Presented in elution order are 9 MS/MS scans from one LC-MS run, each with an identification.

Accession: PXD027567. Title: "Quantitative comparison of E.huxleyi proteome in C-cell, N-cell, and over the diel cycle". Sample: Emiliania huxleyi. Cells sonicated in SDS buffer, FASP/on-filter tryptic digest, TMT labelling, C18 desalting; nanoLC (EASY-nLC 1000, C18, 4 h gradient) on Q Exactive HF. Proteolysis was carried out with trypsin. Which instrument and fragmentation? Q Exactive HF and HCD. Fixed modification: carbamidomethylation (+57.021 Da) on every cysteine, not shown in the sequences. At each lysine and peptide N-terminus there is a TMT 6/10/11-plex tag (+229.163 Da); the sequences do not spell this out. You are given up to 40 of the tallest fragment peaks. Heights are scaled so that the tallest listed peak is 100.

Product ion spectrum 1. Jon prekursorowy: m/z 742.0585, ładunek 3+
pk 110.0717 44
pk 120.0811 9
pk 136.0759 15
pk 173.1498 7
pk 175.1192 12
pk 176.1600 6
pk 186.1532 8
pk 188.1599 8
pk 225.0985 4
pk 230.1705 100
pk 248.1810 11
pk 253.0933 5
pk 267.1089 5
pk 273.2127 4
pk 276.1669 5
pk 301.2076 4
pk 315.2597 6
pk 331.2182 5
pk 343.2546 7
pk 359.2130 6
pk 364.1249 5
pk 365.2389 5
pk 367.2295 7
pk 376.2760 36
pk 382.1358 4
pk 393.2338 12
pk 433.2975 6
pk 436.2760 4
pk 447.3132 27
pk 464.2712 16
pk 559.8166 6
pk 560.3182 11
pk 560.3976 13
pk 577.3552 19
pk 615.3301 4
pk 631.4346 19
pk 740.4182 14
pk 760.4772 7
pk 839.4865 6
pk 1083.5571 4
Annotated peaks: [(110.07, "imm(H)"), (136.08, "imm(Y)"), (225.10, "int. DH-CO"), (230.17, "tag ion"), (253.09, "int. DH"), (267.11, "int. HE"), (364.12, "int. EDH-H2O"), (365.24, "a(1)"), (376.28, "y(1)"), (382.14, "int. EDH"), (393.23, "b(1)"), (436.28, "a(2)"), (447.31, "y(2)"), (464.27, "b(2)"), (560.40, "y(3)"), (577.36, "b(3)"), (631.43, "y(4)"), (740.42, "b(4)"), (760.48, "y(5)"), (839.49, "b(5)"), (1083.56, "b(7)")]
Candidate: YALYVEDEDHEALAK - 99%
Formula: C95[13C]8H156N20[15N]2O32
Calculated monoisotopic mass: 2223.1465 Da
Intensity explained: 73%

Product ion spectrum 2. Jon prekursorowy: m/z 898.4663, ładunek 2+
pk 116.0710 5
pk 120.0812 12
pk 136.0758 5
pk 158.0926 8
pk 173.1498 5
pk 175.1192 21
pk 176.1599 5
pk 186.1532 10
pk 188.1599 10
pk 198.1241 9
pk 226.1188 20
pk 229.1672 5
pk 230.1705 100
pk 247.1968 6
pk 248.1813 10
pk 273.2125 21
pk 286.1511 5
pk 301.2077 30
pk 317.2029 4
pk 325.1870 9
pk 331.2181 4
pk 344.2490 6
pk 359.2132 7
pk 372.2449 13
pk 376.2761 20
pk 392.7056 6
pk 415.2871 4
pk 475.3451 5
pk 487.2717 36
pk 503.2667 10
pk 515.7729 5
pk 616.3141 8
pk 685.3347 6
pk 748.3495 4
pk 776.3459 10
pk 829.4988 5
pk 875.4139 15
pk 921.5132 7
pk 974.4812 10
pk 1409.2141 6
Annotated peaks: [(120.08, "imm(F)"), (158.09, "y(1)-NH3"), (175.12, "y(1)"), (230.17, "tag ion"), (273.21, "a(1)"), (286.15, "y(2)-NH3"), (301.21, "b(1)"), (344.25, "a(2)"), (372.24, "b(2)"), (487.27, "b(3)"), (616.31, "b(4)"), (748.35, "a(5)"), (776.35, "b(5)"), (875.41, "b(6)"), (921.51, "y(8)"), (974.48, "b(7)")]
Candidate: AADECVVFSTLAQR - 99%
Formula: C74[13C]4H127N20[15N]O25S
Calculated monoisotopic mass: 1794.9137 Da
Intensity explained: 63%

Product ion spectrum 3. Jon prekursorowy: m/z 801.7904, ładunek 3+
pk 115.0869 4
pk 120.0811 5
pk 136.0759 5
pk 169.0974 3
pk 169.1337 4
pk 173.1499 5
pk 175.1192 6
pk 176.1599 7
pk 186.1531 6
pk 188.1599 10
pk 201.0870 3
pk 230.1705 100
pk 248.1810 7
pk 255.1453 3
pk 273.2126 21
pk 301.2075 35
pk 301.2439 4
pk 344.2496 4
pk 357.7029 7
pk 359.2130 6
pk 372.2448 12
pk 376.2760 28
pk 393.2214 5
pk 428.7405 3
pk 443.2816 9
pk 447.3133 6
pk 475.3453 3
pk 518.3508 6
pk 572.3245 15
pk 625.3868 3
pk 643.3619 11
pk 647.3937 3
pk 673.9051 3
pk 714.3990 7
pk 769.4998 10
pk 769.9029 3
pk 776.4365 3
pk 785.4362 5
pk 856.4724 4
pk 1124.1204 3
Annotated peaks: [(201.09, "int. AE"), (230.17, "tag ion"), (273.21, "a(1)"), (301.21, "b(1)"), (344.25, "a(2)"), (372.24, "b(2)"), (376.28, "y(1)"), (443.28, "b(3)"), (447.31, "y(2)"), (518.35, "y(3)"), (572.32, "b(4)"), (643.36, "b(5)"), (647.39, "y(4)"), (673.91, "y(9)++"), (714.40, "b(6)"), (776.44, "y(5)"), (785.44, "b(7)"), (856.47, "b(8)")]
Candidate: AAAEAAAAAEAAAKEEAAK at M+1 - 99%
Formula: C95[13C]12H179N24[15N]3O34
Calculated monoisotopic mass: 2401.3421 Da
Intensity explained: 71%

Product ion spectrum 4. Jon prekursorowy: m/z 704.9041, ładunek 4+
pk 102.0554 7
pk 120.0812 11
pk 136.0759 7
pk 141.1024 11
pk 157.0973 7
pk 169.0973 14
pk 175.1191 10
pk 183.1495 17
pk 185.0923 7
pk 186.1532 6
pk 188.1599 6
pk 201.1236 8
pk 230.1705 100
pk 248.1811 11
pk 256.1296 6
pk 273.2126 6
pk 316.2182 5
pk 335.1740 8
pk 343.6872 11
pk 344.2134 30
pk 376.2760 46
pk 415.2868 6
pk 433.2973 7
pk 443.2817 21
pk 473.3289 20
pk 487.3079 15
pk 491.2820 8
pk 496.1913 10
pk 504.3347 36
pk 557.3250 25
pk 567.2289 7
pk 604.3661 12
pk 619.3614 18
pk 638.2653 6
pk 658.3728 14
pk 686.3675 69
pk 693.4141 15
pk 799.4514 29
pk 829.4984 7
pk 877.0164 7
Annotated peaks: [(102.06, "imm(E)"), (141.10, "int. PA-CO"), (157.10, "int. SP-CO"), (169.10, "int. PA"), (185.09, "int. SP"), (201.12, "int. IS"), (230.17, "tag ion"), (256.13, "int. SPA"), (316.22, "a(1)"), (344.21, "b(1)"), (376.28, "y(1)"), (415.29, "a(2)"), (443.28, "b(2)"), (487.31, "y(2)-NH3"), (504.33, "y(2)"), (557.33, "b(3)"), (619.36, "y(3)"), (658.37, "a(4)"), (686.37, "b(4)"), (799.45, "b(5)"), (829.50, "y(5)"), (877.02, "b(12)++")]
Candidate: NVNEIISPALKDM(ox)SPIDQK at M+1 - 99%
Formula: C115[13C]12H214N27[15N]3O38S
Calculated monoisotopic mass: 2814.5770 Da
Intensity explained: 73%

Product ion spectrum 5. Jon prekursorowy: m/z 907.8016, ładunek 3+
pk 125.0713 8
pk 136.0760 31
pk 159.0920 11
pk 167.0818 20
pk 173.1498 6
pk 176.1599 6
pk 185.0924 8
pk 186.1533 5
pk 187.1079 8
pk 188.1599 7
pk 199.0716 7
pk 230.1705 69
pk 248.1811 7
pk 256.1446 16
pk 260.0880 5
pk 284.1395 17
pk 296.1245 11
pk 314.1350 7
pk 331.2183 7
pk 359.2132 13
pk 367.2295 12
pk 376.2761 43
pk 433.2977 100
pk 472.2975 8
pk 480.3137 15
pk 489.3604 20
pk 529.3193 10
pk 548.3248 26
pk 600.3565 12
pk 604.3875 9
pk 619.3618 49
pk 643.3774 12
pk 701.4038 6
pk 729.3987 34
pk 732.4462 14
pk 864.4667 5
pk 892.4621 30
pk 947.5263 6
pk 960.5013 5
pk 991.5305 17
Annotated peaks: [(136.08, "imm(Y)"), (159.09, "imm(W)"), (167.08, "int. PS-H2O"), (185.09, "int. PS"), (230.17, "tag ion"), (256.14, "int. PW-CO"), (284.14, "int. PW"), (296.12, "int. PSE-H2O"), (314.14, "int. PSE"), (331.22, "a(1)"), (359.21, "b(1)"), (376.28, "y(1)"), (433.30, "y(2)"), (472.30, "b(2)"), (529.32, "b(3)"), (548.32, "y(3)"), (600.36, "b(4)"), (619.36, "y(4)"), (701.40, "a(5)"), (729.40, "b(5)"), (732.45, "y(5)"), (864.47, "a(6)"), (892.46, "b(6)"), (991.53, "b(7)")]
Candidate: ELGAEYVPSEPWSENAIADGK at M+1 - 99%
Formula: C116[13C]8H188N26[15N]2O40
Calculated monoisotopic mass: 2719.3747 Da
Intensity explained: 80%

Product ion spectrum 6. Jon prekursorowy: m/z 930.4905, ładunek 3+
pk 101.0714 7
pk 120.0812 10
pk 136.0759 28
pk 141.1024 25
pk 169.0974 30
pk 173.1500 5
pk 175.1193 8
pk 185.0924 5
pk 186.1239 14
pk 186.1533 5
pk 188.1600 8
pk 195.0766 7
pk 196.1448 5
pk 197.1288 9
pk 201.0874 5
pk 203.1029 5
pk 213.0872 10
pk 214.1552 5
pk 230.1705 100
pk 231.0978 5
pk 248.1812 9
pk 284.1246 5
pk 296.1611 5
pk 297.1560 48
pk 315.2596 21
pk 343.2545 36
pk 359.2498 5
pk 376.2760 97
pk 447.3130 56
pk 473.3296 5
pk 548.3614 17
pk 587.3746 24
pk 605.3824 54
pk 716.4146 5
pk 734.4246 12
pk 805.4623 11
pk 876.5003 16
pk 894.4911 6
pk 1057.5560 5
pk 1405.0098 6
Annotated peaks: [(101.07, "imm(Q)"), (120.08, "imm(F)"), (136.08, "imm(Y)"), (141.10, "int. PA-CO"), (169.10, "int. PA"), (185.09, "int. DP-CO"), (201.09, "int. AE"), (203.10, "int. TE-CO"), (213.09, "int. DP"), (230.17, "tag ion"), (231.10, "int. TE"), (284.12, "int. DPA"), (297.16, "int. PAQ"), (315.26, "a(1)"), (343.25, "b(1)"), (359.25, "y(1)-NH3"), (376.28, "y(1)"), (447.31, "y(2)"), (548.36, "y(3)"), (587.37, "b(3)"), (605.38, "y(4)"), (716.41, "y(5)-H2O"), (734.42, "y(5)"), (805.46, "y(6)"), (876.50, "y(7)"), (894.49, "b(6)"), (1057.56, "b(7)")]
Candidate: IPFYGSYTETDPAQIAAEGTAK at M+1 - 99%
Formula: C121[13C]8H196N26[15N]2O40
Calculated monoisotopic mass: 2787.4373 Da
Intensity explained: 88%

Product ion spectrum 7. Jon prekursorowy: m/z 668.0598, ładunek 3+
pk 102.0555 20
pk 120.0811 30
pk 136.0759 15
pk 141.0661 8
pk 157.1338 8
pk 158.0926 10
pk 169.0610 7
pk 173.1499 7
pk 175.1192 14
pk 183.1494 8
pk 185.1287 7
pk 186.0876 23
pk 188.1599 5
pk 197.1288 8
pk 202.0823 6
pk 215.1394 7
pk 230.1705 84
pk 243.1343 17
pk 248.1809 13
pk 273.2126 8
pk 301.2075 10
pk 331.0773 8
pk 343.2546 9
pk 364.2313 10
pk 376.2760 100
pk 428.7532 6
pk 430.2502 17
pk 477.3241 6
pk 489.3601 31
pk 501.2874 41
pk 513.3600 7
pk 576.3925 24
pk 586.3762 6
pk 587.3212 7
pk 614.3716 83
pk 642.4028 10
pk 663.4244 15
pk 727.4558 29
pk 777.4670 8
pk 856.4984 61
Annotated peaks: [(102.06, "imm(E)"), (157.13, "int. AL-CO"), (158.09, "int. AN-CO"), (185.13, "int. AL"), (186.09, "int. AN"), (202.08, "int. NS"), (215.14, "int. LE-CO"), (230.17, "tag ion"), (243.13, "int. LE"), (273.21, "a(1)"), (301.21, "b(1)"), (376.28, "y(1)"), (430.25, "b(2)"), (489.36, "y(2)"), (501.29, "b(3)"), (576.39, "y(3)"), (586.38, "a(4)"), (614.37, "b(4)"), (663.42, "y(4)"), (727.46, "b(5)"), (777.47, "y(5)"), (856.50, "b(6)")]
Candidate: AEALLELANANSSLK - 99%
Formula: C82[13C]8H154N20[15N]2O28
Calculated monoisotopic mass: 2001.1512 Da
Intensity explained: 78%

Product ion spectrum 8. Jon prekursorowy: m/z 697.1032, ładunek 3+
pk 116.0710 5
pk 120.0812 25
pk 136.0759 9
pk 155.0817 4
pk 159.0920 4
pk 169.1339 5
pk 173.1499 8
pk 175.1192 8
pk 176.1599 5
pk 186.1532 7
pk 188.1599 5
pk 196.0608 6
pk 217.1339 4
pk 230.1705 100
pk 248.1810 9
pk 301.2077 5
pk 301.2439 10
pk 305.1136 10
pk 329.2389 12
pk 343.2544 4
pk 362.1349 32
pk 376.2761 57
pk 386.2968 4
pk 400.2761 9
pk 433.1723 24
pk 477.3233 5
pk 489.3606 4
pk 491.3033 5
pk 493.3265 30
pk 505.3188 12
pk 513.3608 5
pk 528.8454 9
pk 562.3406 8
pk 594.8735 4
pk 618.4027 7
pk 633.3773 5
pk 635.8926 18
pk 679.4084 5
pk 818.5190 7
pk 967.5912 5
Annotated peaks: [(230.17, "tag ion"), (301.24, "a(1)"), (329.24, "b(1)"), (376.28, "y(1)"), (400.28, "b(2)"), (493.33, "b(5)++"), (505.32, "y(2)"), (513.36, "b(3)"), (528.85, "b(6)++"), (618.40, "y(3)"), (635.89, "b(8)++"), (679.41, "b(9)++"), (818.52, "y(5)")]
Candidate: VALKDAVDSLIEK at M+1 - 99%
Formula: C86[13C]12H169N18[15N]3O27
Calculated monoisotopic mass: 2087.2810 Da
Intensity explained: 56%

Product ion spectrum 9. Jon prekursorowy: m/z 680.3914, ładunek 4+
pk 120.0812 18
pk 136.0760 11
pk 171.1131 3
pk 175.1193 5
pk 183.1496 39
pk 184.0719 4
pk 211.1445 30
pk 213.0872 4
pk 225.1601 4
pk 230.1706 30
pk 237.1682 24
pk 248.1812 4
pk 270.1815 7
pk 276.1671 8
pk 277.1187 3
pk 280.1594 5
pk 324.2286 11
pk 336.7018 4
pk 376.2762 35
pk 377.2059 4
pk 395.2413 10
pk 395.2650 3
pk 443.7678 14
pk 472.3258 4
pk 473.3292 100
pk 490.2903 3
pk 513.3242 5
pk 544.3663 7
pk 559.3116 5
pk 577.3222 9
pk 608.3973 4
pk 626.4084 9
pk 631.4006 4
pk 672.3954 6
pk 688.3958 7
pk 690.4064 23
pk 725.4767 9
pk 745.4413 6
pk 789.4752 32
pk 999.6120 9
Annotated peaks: [(120.08, "imm(F)"), (171.11, "int. GL"), (183.15, "int. PL-CO"), (211.14, "int. PL"), (230.17, "tag ion"), (237.17, "y(2)++"), (277.12, "int. FE"), (324.23, "int. PLL"), (376.28, "y(1)"), (377.21, "b(1)"), (395.27, "int. PLLA"), (473.33, "y(2)"), (490.29, "b(2)"), (513.32, "b(3)-CH4SO"), (544.37, "y(3)"), (559.31, "b(3)-H2O"), (577.32, "b(3)"), (626.41, "b(4)-CH4SO"), (631.40, "y(4)"), (672.40, "b(4)-H2O"), (690.41, "b(4)"), (725.48, "b(5)-CH4SO"), (745.44, "y(6)"), (789.48, "b(5)"), (999.61, "b(7)")]
Candidate: M(ox)LSIVPLLAGGGLFETGAGGSAPK at M+1 - 90%
Formula: C117[13C]8H207N27[15N]2O35S
Calculated monoisotopic mass: 2716.5239 Da
Intensity explained: 82%